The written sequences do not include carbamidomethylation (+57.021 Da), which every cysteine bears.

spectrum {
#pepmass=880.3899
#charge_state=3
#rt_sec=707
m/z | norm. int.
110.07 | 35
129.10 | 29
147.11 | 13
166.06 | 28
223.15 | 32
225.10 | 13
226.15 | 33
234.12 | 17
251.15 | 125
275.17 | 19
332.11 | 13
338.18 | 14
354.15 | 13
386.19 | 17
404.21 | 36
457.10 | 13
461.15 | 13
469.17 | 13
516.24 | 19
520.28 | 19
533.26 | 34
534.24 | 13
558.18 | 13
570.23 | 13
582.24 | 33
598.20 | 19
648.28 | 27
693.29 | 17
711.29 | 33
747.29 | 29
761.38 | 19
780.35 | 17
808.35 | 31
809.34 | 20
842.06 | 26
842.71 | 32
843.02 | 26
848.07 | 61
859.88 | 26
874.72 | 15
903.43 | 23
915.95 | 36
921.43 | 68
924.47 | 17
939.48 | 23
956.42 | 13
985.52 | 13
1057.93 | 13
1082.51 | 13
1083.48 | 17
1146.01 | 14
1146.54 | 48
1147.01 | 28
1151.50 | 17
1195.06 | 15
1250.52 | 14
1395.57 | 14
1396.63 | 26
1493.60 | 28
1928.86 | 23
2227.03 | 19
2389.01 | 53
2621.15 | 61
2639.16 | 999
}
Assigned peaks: 110.07 is imm(H) | 129.10 is y1-H2O | 147.11 is y1 | 223.15 is a2 | 234.12 is b4++ | 251.15 is b2 | 275.17 is y3 | 332.11 is int(SED) | 338.18 is b3 | 404.21 is y4 | 461.15 is int(SEDE) | 533.26 is y5 | 582.24 is b5 | 648.28 is y6 | 693.29 is b6-H2O | 711.29 is b6 | 747.29 is y13++ | 761.38 is y7 | 780.35 is a7 | 808.35 is b7 | 842.71 is y22+++ | 859.88 is y15++ | 874.72 is p-NH3+++ | 903.43 is b8-H2O | 915.95 is y17-H3PO4++ | 921.43 is b8 | 956.42 is y17-NH3++ | 1082.51 is y10 | 1146.01 is y21-H3PO4++ | 1151.50 is y20++ | 1493.60 is y13 | 1928.86 is y17 | 2389.01 is y21 | 2639.16 is p
Sequence: IHSEDEPLPKPM(ox)S(ph)GTYLDEEGAK (0.70) / IHSEDEPLPKPM(ox)SGTY(ph)LDEEGAK (0.20) / IHSEDEPLPKPM(ox)SGT(ph)YLDEEGAK (0.10)

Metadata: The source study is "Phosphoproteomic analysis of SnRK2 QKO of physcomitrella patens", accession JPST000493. enzyme=trypsin. Which instrument? TripleTOF 5600.